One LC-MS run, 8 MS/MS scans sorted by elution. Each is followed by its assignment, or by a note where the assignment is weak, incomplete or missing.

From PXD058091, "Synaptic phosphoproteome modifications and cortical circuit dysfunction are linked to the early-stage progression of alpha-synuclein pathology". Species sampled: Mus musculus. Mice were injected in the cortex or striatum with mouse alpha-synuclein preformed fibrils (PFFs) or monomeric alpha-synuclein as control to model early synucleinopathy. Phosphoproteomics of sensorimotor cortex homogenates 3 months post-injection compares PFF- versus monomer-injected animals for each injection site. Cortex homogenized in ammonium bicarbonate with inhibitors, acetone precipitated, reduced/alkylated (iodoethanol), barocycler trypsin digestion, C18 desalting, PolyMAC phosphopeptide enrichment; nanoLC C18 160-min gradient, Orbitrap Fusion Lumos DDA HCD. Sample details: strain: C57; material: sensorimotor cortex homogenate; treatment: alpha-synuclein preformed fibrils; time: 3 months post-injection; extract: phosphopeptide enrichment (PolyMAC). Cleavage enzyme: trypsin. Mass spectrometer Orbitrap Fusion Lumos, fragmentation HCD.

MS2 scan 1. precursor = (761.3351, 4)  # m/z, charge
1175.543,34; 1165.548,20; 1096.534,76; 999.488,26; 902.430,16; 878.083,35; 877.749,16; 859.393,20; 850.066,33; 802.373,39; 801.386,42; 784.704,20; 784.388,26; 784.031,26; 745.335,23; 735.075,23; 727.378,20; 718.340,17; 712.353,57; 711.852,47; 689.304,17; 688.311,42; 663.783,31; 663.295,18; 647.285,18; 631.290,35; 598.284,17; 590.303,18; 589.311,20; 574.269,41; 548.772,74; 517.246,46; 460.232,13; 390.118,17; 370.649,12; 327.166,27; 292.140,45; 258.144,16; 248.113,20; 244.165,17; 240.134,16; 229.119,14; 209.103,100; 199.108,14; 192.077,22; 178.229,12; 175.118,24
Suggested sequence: AHT[Phospho]PTPGIYMGRPTHSGGGGGGGGGGGGGGGGGGGR - probable, 85%; or something else - unlikely, 15%
Theoretical neutral mass: 3041.3060 Da
Error: +1.7 ppm
Protein match: Transformer-2 protein homolog alpha (Tra2a, Q6PFR5)
Position in protein: 198-233
Precursor neutral mass: 3041.311 Da
Annotation: b2+ = 209.103, y7+ = 517.246, b3-H3PO4+ = 292.140, y10+ = 688.311, y8+ = 574.269, y9+ = 631.290, y1+ = 175.118, y11+ = 745.335, b3+ = 390.118, y6+ = 460.232

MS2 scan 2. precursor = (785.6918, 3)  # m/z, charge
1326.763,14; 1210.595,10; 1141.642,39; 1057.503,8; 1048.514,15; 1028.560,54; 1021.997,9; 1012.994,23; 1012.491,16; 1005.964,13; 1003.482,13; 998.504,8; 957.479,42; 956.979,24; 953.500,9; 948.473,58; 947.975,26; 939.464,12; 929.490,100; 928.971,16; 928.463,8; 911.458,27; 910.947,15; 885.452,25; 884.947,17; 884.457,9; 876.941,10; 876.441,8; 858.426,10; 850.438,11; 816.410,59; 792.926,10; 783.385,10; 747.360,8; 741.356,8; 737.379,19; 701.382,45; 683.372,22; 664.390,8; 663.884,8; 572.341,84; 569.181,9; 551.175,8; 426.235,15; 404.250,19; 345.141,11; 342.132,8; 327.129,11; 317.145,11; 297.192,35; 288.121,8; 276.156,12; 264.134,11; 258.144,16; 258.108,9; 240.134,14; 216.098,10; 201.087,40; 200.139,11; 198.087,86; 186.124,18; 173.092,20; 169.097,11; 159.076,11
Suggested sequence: GSAEGSS[Phospho]DEEGKLVIDEPAKEK - probable, 90%; or GSAEGS[Phospho]SDEEGKLVIDEPAKEK - unlikely, 10%
Positional isomers that this scan does not fully resolve.
Theoretical neutral mass: 2354.0526 Da
Error: +0.4 ppm
Protein match: Hepatoma-derived growth factor (Hdgf, P51859)
Position in protein: 127-148
Precursor neutral mass: 2354.054 Da
Annotation (top candidate): y8+ = 929.490, b3-H2O+ = 198.087, y5+ = 572.341, y7+ = 816.410, y9+ = 1028.560, y6+ = 701.382, y18-H3PO4++ 13C = 957.479, internal AE = 201.087, y10+ = 1141.642, internal PAK = 297.192, y16-H3PO4++ 13C = 885.452, y18-H3PO4++ = 956.979, y6-H2O+ = 683.372, internal AE-CO = 173.092, y3+ = 404.250, internal GK = 186.124, y16-H3PO4++ = 884.947, y2-H2O+ = 258.144, y17-H3PO4++ 13C = 928.971, internal EPAK = 426.235, y12+ = 1326.763, y18++ = 1005.964, y2+ = 276.156, internal AK = 200.139, y15++ = 850.438, internal PA = 169.097, a4+ = 317.145, b4-H2O+ = 327.129, internal SA = 159.076, b4+ = 345.141, y14++ = 792.926, b3+ = 216.098, internal AEG = 258.108, y12++ 13C = 664.390, y12++ = 663.884, internal SAE = 288.121, internal DEP = 342.132, y17-H3PO4++ = 928.463

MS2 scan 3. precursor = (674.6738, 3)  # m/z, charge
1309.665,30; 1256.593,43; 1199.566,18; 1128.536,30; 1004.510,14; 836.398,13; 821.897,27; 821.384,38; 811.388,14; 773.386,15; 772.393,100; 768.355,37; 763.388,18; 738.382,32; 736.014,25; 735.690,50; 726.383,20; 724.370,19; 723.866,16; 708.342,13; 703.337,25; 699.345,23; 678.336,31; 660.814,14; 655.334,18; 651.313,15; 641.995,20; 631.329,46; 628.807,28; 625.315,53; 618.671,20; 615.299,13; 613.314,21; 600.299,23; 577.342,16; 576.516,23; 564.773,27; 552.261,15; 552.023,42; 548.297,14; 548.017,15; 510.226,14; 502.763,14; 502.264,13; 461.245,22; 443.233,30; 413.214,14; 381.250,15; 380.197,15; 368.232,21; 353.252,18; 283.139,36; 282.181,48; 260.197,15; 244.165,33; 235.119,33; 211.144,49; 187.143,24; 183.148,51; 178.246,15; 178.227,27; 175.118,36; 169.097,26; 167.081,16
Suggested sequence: APLVPHSGS[Phospho]IEKAEIHEK - probable, 85%; or APLVPHS[Phospho]GSIEKAEIHEK - unlikely, 10%
Positional isomers that this scan does not fully resolve.
Theoretical neutral mass: 2020.9983 Da
Error: +0.6 ppm
Precursor neutral mass: 2021.000 Da
Annotation (top candidate): y14-H3PO4++ = 772.393, b3+ = 282.181, y14++ = 821.384, y12-H3PO4+ = 1309.665, b2+ = 169.097, y6+ = 726.383, y13-H3PO4++ 13C = 724.370, a4+ = 353.252, y5+ = 655.334, y13-H3PO4++ = 723.866, b4+ = 381.250, y11++ = 660.814, y3+ = 413.214

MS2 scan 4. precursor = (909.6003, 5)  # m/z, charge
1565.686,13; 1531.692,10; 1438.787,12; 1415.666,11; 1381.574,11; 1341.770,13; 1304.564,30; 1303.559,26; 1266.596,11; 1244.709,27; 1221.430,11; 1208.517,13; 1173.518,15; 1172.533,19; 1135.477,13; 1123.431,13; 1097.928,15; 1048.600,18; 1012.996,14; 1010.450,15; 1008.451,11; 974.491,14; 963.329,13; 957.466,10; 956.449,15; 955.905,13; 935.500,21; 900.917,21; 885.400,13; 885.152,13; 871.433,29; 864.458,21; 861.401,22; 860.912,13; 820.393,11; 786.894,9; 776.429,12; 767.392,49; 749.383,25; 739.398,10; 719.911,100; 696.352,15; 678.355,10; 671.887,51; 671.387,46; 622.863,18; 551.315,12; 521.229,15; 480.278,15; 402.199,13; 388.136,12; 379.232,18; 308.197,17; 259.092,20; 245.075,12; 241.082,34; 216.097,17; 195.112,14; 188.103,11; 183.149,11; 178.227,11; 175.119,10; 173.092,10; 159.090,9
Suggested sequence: TASEPPLAPPVS[Phospho]EEEDEEEEEEEDDNEPPPVIAPRPEHTK - possible, 60%; or something else - possible, 40%
Precursor neutral mass: 4542.965 Da
Annotation: y13++ = 719.911, y12++ 13C = 671.887, b8+ = 767.392, y12++ = 671.387, y11+ = 1244.709, b8-H2O+ = 749.383, y8+ = 935.500, b9+ = 864.458, internal PPLA = 379.232, y11++ = 622.863, y9+ = 1048.600, internal PPL = 308.197, y13+++ = 480.278, b7+ = 696.352, y12+ = 1341.770, internal EEE = 388.136, a8+ = 739.398, b2+ = 173.092, b7-H2O+ = 678.355

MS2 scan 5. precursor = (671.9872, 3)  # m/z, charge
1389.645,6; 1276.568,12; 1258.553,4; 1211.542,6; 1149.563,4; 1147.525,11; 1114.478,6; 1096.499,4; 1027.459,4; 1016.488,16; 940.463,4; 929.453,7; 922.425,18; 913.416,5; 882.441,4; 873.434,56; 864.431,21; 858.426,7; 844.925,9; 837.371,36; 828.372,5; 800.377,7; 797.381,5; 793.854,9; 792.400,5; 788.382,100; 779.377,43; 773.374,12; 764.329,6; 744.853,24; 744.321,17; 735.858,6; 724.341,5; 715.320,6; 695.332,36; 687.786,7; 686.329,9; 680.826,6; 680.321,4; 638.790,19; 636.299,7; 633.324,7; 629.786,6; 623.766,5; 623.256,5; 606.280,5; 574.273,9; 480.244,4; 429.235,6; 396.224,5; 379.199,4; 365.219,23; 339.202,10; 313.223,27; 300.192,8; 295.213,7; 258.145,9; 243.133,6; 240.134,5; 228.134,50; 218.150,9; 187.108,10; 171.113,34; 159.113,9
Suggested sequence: GLGISVLEMSHRS[Phospho]SDFAK - likely, 65%; or GLGISVLEMSHRSS[Phospho]DFAK - unlikely, 30%
Positional isomers that this scan does not fully resolve.
Protein match: Phosphoserine aminotransferase (Psat1, Q99K85)
Position in protein: 34-51
Precursor neutral mass: 2012.940 Da
Annotation (top candidate): y14-H3PO4++ = 788.382, y16-H3PO4++ = 873.434, b3+ = 228.134, y14++ = 837.371, y12-H3PO4++ = 695.332, b2+ = 171.113, y3+ = 365.219, y11-H3PO4++ = 638.790, y16++ = 922.425, y12++ = 744.321, y9-H3PO4+ = 1016.488, y11-H3PO4+ = 1276.568, y10-H3PO4+ = 1147.525, internal SV = 187.108, internal SV-CO = 159.113, internal GIS = 258.145, y13++ = 793.854, y15-H3PO4++ = 844.925, y2+ = 218.150, y10-H3PO4++ = 574.273, internal ISV = 300.192, y6-H3PO4+ = 636.299, y8-H3PO4+ = 929.453, y12-H3PO4+ = 1389.645, internal LE = 243.133, internal SVLE = 429.235, y14-H2O++ = 828.372, y7-H3PO4+ = 792.400, b13++ = 724.341, internal GIS-H2O = 240.134, y16-H2O++ = 913.416, y10++ = 623.256, y4+ = 480.244

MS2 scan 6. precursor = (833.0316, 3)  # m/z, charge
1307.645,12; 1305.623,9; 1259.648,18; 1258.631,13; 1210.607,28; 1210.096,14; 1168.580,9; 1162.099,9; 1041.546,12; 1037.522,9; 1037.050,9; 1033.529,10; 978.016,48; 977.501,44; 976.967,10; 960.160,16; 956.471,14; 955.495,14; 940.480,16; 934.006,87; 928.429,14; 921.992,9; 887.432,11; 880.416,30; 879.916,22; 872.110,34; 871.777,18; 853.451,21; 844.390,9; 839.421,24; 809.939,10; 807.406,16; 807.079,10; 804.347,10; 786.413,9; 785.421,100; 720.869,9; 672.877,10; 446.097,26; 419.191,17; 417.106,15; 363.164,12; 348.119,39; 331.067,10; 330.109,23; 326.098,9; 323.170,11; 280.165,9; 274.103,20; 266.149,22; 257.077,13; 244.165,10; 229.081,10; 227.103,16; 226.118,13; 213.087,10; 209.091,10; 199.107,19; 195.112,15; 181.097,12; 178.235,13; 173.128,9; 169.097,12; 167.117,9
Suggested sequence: S[Phospho]YDVPPPPMEPDHPFYSNISK - likely, 70%; or SY[Phospho]DVPPPPMEPDHPFYSNISK - unlikely, 20%
Positional isomers that this scan does not fully resolve.
Protein match: Phosphoglycerate mutase 1 (Pgam1, Q9DBJ1)
Position in protein: 118-138
Precursor neutral mass: 2496.073 Da
Annotation (top candidate): b3-H3PO4+ = 348.119, y15++ 13C = 880.416, b3+ = 446.097, y15++ = 879.916, y16++ = 928.429, y8+ = 955.495, y17++ = 976.967, b2+ = 331.067

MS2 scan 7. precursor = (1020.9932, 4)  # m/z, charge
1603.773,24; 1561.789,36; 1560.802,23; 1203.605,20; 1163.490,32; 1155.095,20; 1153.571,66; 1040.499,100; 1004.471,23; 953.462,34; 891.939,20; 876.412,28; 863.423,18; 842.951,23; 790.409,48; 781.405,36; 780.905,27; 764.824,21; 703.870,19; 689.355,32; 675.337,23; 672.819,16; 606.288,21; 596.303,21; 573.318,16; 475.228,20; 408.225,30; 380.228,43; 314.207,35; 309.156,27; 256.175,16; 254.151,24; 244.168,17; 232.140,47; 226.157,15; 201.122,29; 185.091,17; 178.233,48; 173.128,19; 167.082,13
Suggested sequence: RVS[Phospho]RS[Phospho]LDGAPIGVVDQSPPGEGSVPGPGVISYTTIQDGR - possible, 45%; or RVS[Phospho]RSLDGAPIGVVDQS[Phospho]PPGEGSVPGPGVISYTTIQDGR - unlikely, 15%; or RVSRS[Phospho]LDGAPIGVVDQS[Phospho]PPGEGSVPGPGVISYTTIQDGR - unlikely, 15%; or RVSRSLDGAPIGVVDQS[Phospho]PPGEGS[Phospho]VPGPGVISYTTIQDGR - unlikely, 10%; or something else - unlikely, 15%
Positional isomers that this scan does not fully resolve.
Protein match: Band 4.1-like protein 2 (Epb41l2, O70318)
Position in protein: 539-577
Precursor neutral mass: 4079.944 Da
Annotation (top candidate): y9+ = 1040.499, y10+ = 1153.571, y7+ = 790.409, y2+ = 232.140, y15++ 13C = 781.405, y8+ = 953.462, y6+ = 689.355, internal PGPGV = 408.225, internal IS = 201.122, b7-H3PO4+ = 876.412, internal PGPG = 309.156, y15++ = 780.905, internal VPG = 254.151, b9-H3PO4+ = 1004.471, y15+ = 1560.802, y4+ = 475.228, y13++ = 703.870, internal IS-CO = 173.128, internal SP = 185.091, b2+ = 256.175, internal SP-H2O = 167.082

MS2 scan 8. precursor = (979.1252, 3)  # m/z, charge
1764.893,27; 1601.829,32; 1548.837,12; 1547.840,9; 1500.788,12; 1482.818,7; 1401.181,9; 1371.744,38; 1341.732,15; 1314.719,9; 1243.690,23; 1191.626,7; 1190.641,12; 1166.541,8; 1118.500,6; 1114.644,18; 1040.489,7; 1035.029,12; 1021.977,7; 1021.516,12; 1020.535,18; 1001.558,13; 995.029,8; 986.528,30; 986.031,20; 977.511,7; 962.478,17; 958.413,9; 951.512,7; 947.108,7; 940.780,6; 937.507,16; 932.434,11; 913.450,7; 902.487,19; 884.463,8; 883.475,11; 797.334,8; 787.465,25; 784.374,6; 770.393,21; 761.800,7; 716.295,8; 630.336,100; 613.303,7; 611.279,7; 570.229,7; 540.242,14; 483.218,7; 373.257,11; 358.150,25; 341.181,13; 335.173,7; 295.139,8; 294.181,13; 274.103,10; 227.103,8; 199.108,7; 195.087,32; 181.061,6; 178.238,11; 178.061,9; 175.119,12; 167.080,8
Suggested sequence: ESGLGGGAAS[Phospho]PPAASPFLGLHIAS[Phospho]PPNFR - probable, 85%; or something else - unlikely, 15%
Theoretical neutral mass: 2934.3467 Da
Error: +2.4 ppm
Protein match: C-Jun-amino-terminal kinase-interacting protein 1 (Mapk8ip1, Q9WVI9)
Position in protein: 5-33
Precursor neutral mass: 2934.354 Da
Annotation: y5+ = 630.336, y19-H3PO4++ 13C = 986.528, y7-H3PO4+ = 770.393, y19-H3PO4++ = 986.031, y9-H3PO4+ = 1020.535, y18-H3PO4++ = 937.507, b7-H2O+ = 540.242, y11-H3PO4+ = 1190.641, y1+ = 175.119, y14-H3PO4+ 13C = 1548.837, y19++ = 1035.029, y8-H3PO4+ = 883.475, b3+ = 274.103, y14-H3PO4+ = 1547.840, y6+ = 797.334, b8-H2O+ = 611.279, b6-H2O+ = 483.218, y5-NH3+ = 613.303, y9+ = 1118.500
Likely co-fragmented peptide: GHYTEGAELVDSVLDVVR, charge 2, m/z 979.99; its peaks: b2+ = 195.087, b3+ = 358.150, y3+ = 373.257, b7+ = 716.295, y7+ = 787.465, y8+ = 902.487, y9+ = 1001.558, y10+ = 1114.644, y11+ = 1243.690, y12+ = 1314.719, y13+ = 1371.744, y14+ = 1500.788, y15+ = 1601.829, y16+ = 1764.893